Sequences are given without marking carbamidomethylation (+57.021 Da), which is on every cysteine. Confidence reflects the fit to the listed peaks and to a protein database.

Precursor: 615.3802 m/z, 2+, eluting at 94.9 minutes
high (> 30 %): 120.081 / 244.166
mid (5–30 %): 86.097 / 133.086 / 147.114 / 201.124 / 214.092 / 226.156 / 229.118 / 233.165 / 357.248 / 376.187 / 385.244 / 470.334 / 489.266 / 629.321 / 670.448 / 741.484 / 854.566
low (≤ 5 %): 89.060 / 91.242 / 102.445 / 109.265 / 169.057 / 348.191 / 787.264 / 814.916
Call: (fo)-TVFIASLLLPK (90%)
Mods: formylation on the N-terminus
Formula: C60H100N12O15
Matched intensity: 86%
Bond coverage: 8 of 10
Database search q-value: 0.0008
Protein match: Uncharacterized protein (SMACR_01474, A0A8S8ZUC3)
Residues: 2-12
Taxon: Sordaria macrospora
Order taken from the database: T1-V2, S6-L7
Labelled peaks: 86.097 imm(L/I), 120.081 imm(F), 147.114 y1, 201.124 a2, 226.156 y2-H2O, 229.118 b2, 244.166 y2, 348.191 a3, 357.248 y3, 376.187 b3, 385.244 internal IASL, 470.334 y4, 489.266 b4, 629.321 b6-H2O, 670.448 y6, 741.484 y7, 854.566 y8

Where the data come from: The sample analysed here came from Sordaria macrospora. Sample details: genotype: wild type; medium: SWG medium. Digestion: trypsin. Instrument: Q Exactive HF (fragmentation by HCD).